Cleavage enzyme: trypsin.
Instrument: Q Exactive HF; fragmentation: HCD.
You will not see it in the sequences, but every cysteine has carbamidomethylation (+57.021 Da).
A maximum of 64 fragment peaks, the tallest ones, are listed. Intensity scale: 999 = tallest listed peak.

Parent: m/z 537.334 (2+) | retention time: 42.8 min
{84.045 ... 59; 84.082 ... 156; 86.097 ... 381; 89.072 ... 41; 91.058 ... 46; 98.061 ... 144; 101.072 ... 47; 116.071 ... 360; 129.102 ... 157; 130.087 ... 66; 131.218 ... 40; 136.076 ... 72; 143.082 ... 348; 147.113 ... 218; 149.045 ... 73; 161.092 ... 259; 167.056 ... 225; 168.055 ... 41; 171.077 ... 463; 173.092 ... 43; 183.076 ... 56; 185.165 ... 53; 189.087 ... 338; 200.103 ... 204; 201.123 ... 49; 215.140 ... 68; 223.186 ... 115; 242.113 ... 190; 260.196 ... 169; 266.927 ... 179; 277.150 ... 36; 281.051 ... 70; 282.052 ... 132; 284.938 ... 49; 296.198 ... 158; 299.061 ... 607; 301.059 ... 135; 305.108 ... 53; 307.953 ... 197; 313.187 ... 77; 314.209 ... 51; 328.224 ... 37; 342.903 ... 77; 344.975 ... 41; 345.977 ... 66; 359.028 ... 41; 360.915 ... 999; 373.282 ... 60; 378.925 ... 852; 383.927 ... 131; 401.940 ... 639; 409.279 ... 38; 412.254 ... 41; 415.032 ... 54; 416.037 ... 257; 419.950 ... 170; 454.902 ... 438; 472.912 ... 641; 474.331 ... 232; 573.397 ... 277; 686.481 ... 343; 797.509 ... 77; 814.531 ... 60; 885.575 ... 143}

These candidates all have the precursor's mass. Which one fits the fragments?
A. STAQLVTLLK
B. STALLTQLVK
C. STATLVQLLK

Candidate A, STAQLVTLLK. Count of matched b and y ions: 9 for A, 4 for B and 6 for C.

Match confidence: 0.99
Annotation: 147.113: y1; 260.196: y2; 373.282: y3; 474.331: y4; 573.397: y5; 686.481: y6; 814.531: y7; 885.575: y8; 189.087: b2; 129.102: y1-18; 130.087: y1-17; 797.509: y7-17; 171.077: b2-18; 242.113: b3-18; 161.092: a2; 296.198: int(LVT-18); 313.187: int(AQL); 314.209: int(LVT); 328.224: int(TLL); 412.254: int(AQLV); 84.045: imm(Q-17); 84.082: imm(K-17); 86.097: imm(L/I); 101.072: imm(Q)